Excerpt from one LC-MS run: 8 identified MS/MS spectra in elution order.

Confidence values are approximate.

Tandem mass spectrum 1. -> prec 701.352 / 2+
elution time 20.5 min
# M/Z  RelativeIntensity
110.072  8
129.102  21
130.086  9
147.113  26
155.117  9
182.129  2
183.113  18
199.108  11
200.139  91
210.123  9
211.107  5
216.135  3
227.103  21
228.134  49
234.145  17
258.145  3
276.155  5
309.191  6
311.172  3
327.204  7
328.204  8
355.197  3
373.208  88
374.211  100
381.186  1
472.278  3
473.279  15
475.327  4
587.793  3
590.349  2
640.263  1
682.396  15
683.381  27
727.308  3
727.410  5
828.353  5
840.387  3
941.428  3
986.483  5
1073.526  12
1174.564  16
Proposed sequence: NLTSSGDHDKISK (99%)
Fragment ions: 200.14 -> a2; 228.13 -> b2; 147.11 -> y1; 129.10 -> y1-H2O; 234.15 -> y2; 1174.56 -> y11; 1073.53 -> y10; 130.09 -> y1-NH3; 210.12 -> b2-H2O; 110.07 -> imm H; 211.11 -> b2-NH3; 727.41 -> y6; 986.48 -> y9; 475.33 -> y4; 311.17 -> b3-H2O; 587.79 -> y11(2+); 216.14 -> y2-H2O; 355.20 -> y6-H2O(2+); 590.35 -> y5; 381.19 -> internal-HDK

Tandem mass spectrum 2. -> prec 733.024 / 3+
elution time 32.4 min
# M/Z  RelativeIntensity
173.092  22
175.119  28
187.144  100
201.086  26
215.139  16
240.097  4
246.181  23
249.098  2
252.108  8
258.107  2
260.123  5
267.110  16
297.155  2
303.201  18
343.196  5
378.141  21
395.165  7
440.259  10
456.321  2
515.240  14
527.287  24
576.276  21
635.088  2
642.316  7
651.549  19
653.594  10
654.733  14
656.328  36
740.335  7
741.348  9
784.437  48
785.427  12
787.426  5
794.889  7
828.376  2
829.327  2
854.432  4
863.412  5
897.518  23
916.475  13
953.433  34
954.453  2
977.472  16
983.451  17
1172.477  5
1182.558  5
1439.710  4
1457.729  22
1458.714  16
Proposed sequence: TIQEHMSESEQLKESHGVK (99%)
Fragment ions: 187.14 -> a2; 784.44 -> y7; 656.33 -> y6; 527.29 -> y5; 897.52 -> y8; 246.18 -> y2; 1457.73 -> y13; 303.20 -> y3; 983.45 -> y17-NH3(2+); 267.11 -> internal-EH; 215.14 -> b2; 440.26 -> y4; 395.17 -> internal-QEH; 794.89 -> y14(2+); 740.34 -> b6; 1172.48 -> b10; 863.41 -> y15(2+); 343.20 -> b3; 240.10 -> internal-QE-H2O; 1439.71 -> y13-H2O; 258.11 -> internal-QE; 249.10 -> internal-EH-H2O

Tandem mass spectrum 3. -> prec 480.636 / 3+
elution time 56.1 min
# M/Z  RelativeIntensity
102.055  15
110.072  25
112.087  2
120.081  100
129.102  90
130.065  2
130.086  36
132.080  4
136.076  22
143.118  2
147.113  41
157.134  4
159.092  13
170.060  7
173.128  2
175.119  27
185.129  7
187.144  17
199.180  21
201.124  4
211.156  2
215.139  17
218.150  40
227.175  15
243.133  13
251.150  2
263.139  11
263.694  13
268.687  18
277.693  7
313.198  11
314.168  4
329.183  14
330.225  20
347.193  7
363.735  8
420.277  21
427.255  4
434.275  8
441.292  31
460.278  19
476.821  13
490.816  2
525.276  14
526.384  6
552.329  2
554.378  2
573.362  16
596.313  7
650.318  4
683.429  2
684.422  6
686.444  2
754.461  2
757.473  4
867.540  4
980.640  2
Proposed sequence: RVGKLEALLLEAK (99%)
Fragment ions: 120.08 -> b2-NH3(2+); 129.10 -> y1-H2O; 147.11 -> y1; 218.15 -> y2; 130.09 -> y1-NH3; 441.29 -> b4; 199.18 -> internal-LL-CO; 460.28 -> y4; 268.69 -> b5-H2O(2+); 215.14 -> internal-LE-CO; 573.36 -> y5; 227.18 -> internal-LL; 102.06 -> imm E; 329.18 -> y3-H2O; 243.13 -> internal-LE; 313.20 -> b3; 434.28 -> b8(2+); 347.19 -> y3; 185.13 -> internal-AL; 277.69 -> b5(2+); 526.38 -> a5; 427.26 -> internal-LEAL; 867.54 -> b8; 201.12 -> y2-NH3; 157.13 -> internal-AL-CO; 554.38 -> b5; 490.82 -> b9(2+); 112.09 -> imm R-NH3; 686.44 -> y6; 754.46 -> b7

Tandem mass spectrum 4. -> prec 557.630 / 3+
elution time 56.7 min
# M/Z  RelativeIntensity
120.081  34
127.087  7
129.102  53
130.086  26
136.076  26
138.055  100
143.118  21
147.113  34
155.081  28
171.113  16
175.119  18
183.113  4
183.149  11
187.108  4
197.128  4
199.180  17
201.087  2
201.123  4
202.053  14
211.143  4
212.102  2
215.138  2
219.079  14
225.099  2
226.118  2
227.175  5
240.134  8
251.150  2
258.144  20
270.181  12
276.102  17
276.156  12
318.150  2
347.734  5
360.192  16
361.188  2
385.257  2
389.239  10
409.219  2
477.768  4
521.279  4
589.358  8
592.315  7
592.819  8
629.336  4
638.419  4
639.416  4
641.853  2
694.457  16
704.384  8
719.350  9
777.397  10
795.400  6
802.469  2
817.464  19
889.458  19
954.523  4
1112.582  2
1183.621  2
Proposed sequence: AM(+15.99)GLVAASHLDTVLEK (99%)
Fragment ions: 129.10 -> y1-H2O; 147.11 -> y1; 155.08 -> b2-CH4SO; 130.09 -> y1-NH3; 258.14 -> y2-H2O; 817.46 -> y7; 276.10 -> b3; 219.08 -> b2; 270.18 -> internal-GLV; 276.16 -> y2; 389.24 -> y3; 704.38 -> y6; 592.82 -> y11(2+) iso1; 589.36 -> y5; 592.32 -> y11(2+); 477.77 -> y8(2+); 954.52 -> y8; 521.28 -> y9(2+); 212.10 -> b3-CH4SO; 1183.62 -> y11; 409.22 -> internal-ASHL; 641.85 -> y12(2+); 318.15 -> internal-M(+15.99)GL; 1112.58 -> y10

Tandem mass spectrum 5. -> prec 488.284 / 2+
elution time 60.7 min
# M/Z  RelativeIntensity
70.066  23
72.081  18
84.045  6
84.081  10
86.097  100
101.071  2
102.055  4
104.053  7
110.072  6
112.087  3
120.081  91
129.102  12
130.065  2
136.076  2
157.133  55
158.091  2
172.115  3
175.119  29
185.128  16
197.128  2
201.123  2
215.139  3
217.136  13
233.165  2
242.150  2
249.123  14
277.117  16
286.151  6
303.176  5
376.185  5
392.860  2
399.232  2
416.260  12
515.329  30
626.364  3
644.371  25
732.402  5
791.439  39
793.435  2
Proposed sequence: ALFEVLQR (99%)
Fragment ions: 86.10 -> imm L/I; 120.08 -> imm F; 157.13 -> a2; 791.44 -> y6; 515.33 -> y4; 175.12 -> y1; 644.37 -> y5; 72.08 -> imm V; 185.13 -> b2; 277.12 -> internal-FE; 249.12 -> internal-FE-CO; 416.26 -> y3; 84.05 -> imm E-H2O; 286.15 -> y2-NH3; 303.18 -> y2; 376.19 -> internal-FEV; 102.06 -> imm E; 112.09 -> imm R-NH3; 626.36 -> y5-H2O; 242.15 -> internal-LQ; 101.07 -> imm Q; 158.09 -> y1-NH3; 399.23 -> y3-NH3

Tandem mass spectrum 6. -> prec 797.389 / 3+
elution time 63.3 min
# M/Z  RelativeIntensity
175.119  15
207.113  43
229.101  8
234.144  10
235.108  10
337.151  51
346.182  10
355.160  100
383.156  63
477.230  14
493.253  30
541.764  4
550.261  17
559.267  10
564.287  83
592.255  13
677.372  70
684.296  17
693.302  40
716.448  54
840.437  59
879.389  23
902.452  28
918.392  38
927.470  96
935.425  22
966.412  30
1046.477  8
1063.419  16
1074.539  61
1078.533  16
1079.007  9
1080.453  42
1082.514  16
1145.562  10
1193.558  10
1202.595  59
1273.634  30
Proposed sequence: FSPGREEDKAAGAFSYIAFGGGR (99%)
Fragment ions: 927.47 -> y9; 564.29 -> y6; 677.37 -> y7; 1074.54 -> y10; 1202.60 -> y12; 840.44 -> y8; 207.11 -> a2; 918.39 -> b8; 1273.63 -> y13; 493.25 -> y5; 550.26 -> b10-H2O(2+); 684.30 -> internal-PGREED; 1078.53 -> y21(2+); 175.12 -> y1; 235.11 -> b2; 346.18 -> y4; 559.27 -> b10(2+); 1145.56 -> y11

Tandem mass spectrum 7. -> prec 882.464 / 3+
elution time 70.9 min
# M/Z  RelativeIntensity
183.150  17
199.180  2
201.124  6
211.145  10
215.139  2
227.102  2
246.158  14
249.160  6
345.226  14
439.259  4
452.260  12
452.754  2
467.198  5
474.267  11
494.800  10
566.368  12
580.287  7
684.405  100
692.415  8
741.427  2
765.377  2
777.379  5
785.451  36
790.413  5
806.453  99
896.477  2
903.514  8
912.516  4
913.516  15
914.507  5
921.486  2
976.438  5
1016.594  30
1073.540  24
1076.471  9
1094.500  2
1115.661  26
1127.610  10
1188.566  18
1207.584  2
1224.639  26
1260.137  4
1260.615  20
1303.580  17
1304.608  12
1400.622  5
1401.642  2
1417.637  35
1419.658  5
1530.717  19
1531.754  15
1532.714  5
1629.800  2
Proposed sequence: LLLSHGANPLVLNDDC(+57.02)QTPLEVAR (99%)
Fragment ions: 684.41 -> y6; 806.45 -> b8; 785.45 -> y7; 1417.64 -> y12; 1016.59 -> b10; 1115.66 -> b11; 1073.54 -> y9; 1530.72 -> y13; 1188.57 -> y10; 183.15 -> internal-PL-CO; 1303.58 -> y11; 913.52 -> y8; 246.16 -> y2; 345.23 -> y3; 452.26 -> b9(2+); 474.27 -> y4; 211.15 -> internal-PL; 903.51 -> b9; 692.42 -> b7; 201.12 -> internal-LS; 1400.62 -> y12-NH3; 439.26 -> internal-PLEV; 1629.80 -> y14; 896.48 -> y8-NH3; 199.18 -> a2

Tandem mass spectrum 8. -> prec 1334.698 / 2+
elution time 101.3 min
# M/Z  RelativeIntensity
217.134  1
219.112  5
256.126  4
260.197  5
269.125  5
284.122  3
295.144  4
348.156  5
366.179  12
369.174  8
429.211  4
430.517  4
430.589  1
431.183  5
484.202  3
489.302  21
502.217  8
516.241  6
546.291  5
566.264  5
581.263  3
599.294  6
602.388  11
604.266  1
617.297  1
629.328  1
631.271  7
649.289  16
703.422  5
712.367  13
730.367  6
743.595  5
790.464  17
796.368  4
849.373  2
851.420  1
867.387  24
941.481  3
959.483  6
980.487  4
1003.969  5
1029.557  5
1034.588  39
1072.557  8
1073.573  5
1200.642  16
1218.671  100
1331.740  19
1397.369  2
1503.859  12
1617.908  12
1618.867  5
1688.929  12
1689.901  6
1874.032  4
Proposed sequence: DSVEAFFALANTALPSPFSTLTQLK (99%)
Fragment ions: 1218.67 -> y11; 1034.59 -> y9; 867.39 -> b8; 489.30 -> y4; 1331.74 -> y12; 790.46 -> y7; 649.29 -> b6; 1200.64 -> y11-H2O; 1688.93 -> y16; 1617.91 -> y15; 1503.86 -> y14; 366.18 -> internal-AFF; 602.39 -> y5; 502.22 -> b5; 631.27 -> b6-H2O; 219.11 -> internal-AF; 546.29 -> internal-PFSTL; 431.18 -> b4; 703.42 -> y6; 260.20 -> y2; 348.16 -> internal-EAF; 980.49 -> b9; 295.14 -> internal-FF; 429.21 -> internal-PSPF; 484.20 -> b5-H2O; 284.12 -> b3-H2O; 849.37 -> b8-H2O; 617.30 -> internal-PSPFST

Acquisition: Sampled organism(s): Arabidopsis thaliana. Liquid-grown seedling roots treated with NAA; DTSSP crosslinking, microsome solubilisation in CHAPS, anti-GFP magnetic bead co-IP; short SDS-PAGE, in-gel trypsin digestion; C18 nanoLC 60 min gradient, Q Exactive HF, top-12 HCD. Sample details: strain: Col-0; material: roots; treatment: naphthyl acetic acid; dose: 5 µM; time: 3 days after treatment (17 days growth); medium: 0.3x Murashige and Skoog, 1% sucrose, liquid; extract: anti-GFP co-immunoprecipitation of crosslinked microsomes. The proteins had been digested by trypsin.